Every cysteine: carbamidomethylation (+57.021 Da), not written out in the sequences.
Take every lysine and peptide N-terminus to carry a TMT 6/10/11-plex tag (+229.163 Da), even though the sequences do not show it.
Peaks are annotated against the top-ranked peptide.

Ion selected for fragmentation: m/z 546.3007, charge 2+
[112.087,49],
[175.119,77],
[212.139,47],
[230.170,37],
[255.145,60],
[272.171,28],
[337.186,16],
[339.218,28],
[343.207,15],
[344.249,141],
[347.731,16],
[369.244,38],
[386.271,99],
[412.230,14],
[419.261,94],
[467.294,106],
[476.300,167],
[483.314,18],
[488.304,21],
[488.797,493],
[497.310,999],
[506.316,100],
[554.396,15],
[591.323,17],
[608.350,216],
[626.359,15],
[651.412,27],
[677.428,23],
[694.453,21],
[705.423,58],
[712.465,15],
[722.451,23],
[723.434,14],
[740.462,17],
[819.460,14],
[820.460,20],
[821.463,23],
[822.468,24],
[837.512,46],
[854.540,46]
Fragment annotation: y1+ (175.119); y2+ (272.171); y3+ (343.207); b1+ (386.271); y2-NH3+ (255.145); y4-H3PO4+ (412.230); y6-H3PO4+ (608.350); b4-H3PO4+ (651.412); b5-H3PO4+ (722.451); a3+ (554.396); precursor-H3PO4++ (497.310); imm. R-NH3 (112.087); intact tag (230.170)
Interpretation: RPVS(ph)APR
Match probability: 99%
Also possible: n/a
Modifications: phosphorylation on S4; Formula: C41[13C]4H80N14[15N]O14P; Cleavages seen: 4 of 6; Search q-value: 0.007; Observed mass: 1090.587 Da; Order not fixed by the main ion series: P2-S4

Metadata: Origin (species): Chlamydomonas reinhardtii. Experimental condition: method: TMT 6-plex, Q Exactive Plus. Digested with trypsin. Fragmentation technique: HCD.